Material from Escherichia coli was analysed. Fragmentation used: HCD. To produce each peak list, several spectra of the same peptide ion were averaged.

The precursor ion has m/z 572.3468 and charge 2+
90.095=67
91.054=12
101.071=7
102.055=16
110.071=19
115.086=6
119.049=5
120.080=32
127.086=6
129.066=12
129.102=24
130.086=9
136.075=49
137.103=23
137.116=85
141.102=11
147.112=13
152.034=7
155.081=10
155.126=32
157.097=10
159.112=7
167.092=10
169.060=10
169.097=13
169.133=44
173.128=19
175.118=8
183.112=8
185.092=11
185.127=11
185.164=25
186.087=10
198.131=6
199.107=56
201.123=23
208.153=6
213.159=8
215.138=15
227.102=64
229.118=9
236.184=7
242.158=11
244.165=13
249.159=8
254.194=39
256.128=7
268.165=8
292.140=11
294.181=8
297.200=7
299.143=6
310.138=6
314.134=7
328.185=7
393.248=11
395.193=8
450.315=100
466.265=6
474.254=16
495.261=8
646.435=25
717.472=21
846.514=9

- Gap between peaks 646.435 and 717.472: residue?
  The spacing comes out at 71.037. That corresponds to alanine (A), residue mass 71.037.

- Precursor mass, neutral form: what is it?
  1142.679 Da [(m/z − 1.00728) × 2].

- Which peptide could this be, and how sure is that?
  1. ISPEAPVPVVK(+8.01) (very strong)

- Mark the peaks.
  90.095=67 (unknown)
91.054=12 (unknown)
101.071=7 (unknown)
102.055=16 (immonium E)
110.071=19 (unknown)
115.086=6 (unknown)
119.049=5 (unknown)
120.080=32 (unknown)
127.086=6 (unknown)
129.066=12 (unknown)
129.102=24 (unknown)
130.086=9 (unknown)
136.075=49 (unknown)
137.103=23 (unknown)
137.116=85 (y1-H2O)
141.102=11 (unknown)
147.112=13 (unknown)
152.034=7 (unknown)
155.081=10 (unknown)
155.126=32 (y1)
157.097=10 (unknown)
159.112=7 (unknown)
167.092=10 (unknown)
169.060=10 (unknown)
169.097=13 (unknown)
169.133=44 (unknown)
173.128=19 (a2)
175.118=8 (unknown)
183.112=8 (b2-H2O)
185.092=11 (unknown)
185.127=11 (unknown)
185.164=25 (unknown)
186.087=10 (unknown)
198.131=6 (unknown)
199.107=56 (unknown)
201.123=23 (b2)
208.153=6 (unknown)
213.159=8 (unknown)
215.138=15 (unknown)
227.102=64 (unknown)
229.118=9 (unknown)
236.184=7 (y2-H2O)
242.158=11 (unknown)
244.165=13 (unknown)
249.159=8 (unknown)
254.194=39 (y2)
256.128=7 (unknown)
268.165=8 (APV internal)
292.140=11 (unknown)
294.181=8 (PVP internal)
297.200=7 (unknown)
299.143=6 (unknown)
310.138=6 (unknown)
314.134=7 (SPE internal)
328.185=7 (unknown)
393.248=11 (PVPV internal)
395.193=8 (PEAP internal)
450.315=100 (y4)
466.265=6 (unknown)
474.254=16 (unknown)
495.261=8 (unknown)
646.435=25 (y6)
717.472=21 (y7)
846.514=9 (y8)

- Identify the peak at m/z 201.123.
  It is b2 at m/z 201.123: the first 2 residues (IS), charge 1+.

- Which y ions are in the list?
  y1, y2, y4, y6, y7 and y8.